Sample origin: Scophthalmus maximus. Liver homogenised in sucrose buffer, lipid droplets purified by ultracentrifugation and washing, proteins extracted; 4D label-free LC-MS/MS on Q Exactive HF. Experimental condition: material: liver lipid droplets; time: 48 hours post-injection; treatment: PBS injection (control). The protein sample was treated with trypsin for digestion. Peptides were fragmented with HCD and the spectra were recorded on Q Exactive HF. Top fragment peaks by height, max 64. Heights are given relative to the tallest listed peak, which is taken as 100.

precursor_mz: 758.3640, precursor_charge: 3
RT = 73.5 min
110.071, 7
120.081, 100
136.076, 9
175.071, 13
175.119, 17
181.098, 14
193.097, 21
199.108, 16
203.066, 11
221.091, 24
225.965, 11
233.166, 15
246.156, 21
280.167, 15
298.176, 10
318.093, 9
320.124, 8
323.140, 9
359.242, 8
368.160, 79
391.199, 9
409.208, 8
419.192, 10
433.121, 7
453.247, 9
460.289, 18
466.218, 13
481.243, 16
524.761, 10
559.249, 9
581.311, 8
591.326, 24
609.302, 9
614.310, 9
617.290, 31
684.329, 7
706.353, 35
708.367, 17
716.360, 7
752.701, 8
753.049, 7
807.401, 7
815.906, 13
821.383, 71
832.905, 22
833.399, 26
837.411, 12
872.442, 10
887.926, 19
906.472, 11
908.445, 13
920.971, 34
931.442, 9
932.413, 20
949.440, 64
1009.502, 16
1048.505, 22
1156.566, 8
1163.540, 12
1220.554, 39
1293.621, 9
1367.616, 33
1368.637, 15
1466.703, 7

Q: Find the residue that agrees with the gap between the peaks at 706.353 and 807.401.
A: Gap 101.048: threonine (T), residue mass 101.048.

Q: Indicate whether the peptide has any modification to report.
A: No modification to report.

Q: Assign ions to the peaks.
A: 120.08 is Imm-F; 368.16 is b3; 821.38 is y7; 949.44 is y8; 1220.55 is y11; 706.35 is b6; 1367.62 is y12; 617.29 is internal-PTVFGD; 221.09 is b2; 591.33 is y5; 1048.51 is y9; 832.91 is y15(2+); 246.16 is y2; 193.10 is a2; 932.41 is y8-NH3; 887.93 is y16-H2O(2+); 460.29 is y4; 175.12 is y1; 481.24 is b4; 199.11 is internal-PT; 280.17 is internal-PTV-H2O; 181.10 is internal-PT-H2O; 466.22 is y8-H2O(2+); 1163.54 is y10; 906.47 is b8; 298.18 is internal-PTV; 419.19 is internal-VFGD; 524.76 is y9(2+); 931.44 is y8-H2O; 609.30 is b5; 453.25 is a4; 136.08 is Imm-Y; 320.12 is internal-FGD; 581.31 is a5; 359.24 is y3; 752.70 is precursor-NH3(3+); 1466.70 is y13; 807.40 is b7

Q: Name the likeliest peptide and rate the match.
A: GYFIQPTVFGDVQDDMTIAR
ID confidence: 90%
Apparently also in the isolation window: DSDDPLSHIHFTAEGEVTFR [z=3] - 203.07 is b2; 318.09 is b3; 433.12 is b4; 708.37 is y6; 837.41 is y7; 908.45 is y8; 1156.57 is y10; 1293.62 is y11